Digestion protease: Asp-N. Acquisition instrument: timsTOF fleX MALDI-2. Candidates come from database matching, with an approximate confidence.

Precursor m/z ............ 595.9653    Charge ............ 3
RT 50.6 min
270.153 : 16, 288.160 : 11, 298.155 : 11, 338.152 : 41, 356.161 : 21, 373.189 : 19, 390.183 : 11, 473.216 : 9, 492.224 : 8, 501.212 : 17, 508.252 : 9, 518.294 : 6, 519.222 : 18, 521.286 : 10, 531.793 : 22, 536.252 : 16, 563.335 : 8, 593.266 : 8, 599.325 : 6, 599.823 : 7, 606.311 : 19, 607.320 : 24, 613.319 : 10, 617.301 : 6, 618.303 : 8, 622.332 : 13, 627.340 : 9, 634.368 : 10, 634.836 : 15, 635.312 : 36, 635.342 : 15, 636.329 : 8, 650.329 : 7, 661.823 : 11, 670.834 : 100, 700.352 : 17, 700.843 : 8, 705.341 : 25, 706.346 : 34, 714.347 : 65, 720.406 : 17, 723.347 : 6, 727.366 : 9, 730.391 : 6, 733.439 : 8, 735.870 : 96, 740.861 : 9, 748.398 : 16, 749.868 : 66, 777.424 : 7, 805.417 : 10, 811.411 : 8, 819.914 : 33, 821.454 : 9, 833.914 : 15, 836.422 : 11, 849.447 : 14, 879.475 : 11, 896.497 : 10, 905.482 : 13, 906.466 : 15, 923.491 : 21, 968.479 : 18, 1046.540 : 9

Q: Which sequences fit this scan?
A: ESRYVLTGRYDSAPAT
Match probability: 0.99

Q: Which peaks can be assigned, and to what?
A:
m/z 288.160: y_3
m/z 373.189: b_3
m/z 536.252: b_4
m/z 635.312: b_5
m/z 748.398: b_6
m/z 849.447: b_7
m/z 906.466: b_8
m/z 531.793: b_9 2+
m/z 613.319: b_10 2+
m/z 670.834: b_11 2+
m/z 714.347: b_12 2+
m/z 749.868: b_13 2+
m/z 833.914: b_15 2+
m/z 819.914: y_15-H2O 2+
m/z 356.161: b_3-NH3
m/z 519.222: b_4-NH3
m/z 617.301: b_5-H2O
m/z 730.391: b_6-H2O
m/z 661.823: b_11-H2O 2+
m/z 705.341: b_12-H2O 2+
m/z 740.861: b_13-H2O 2+
m/z 508.252: a_4
m/z 607.320: a_5
m/z 720.406: a_6
m/z 821.454: a_7
m/z 492.224: int. GRYD

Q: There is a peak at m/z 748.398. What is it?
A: mz=748.398; ion=b_6; description=the first 6 residues (ESRYVL), charge 1+

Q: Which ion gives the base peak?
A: The peak at m/z 670.834 is the ion b_11 2+, which here means the first 11 residues (ESRYVLTGRYD), charge 2+.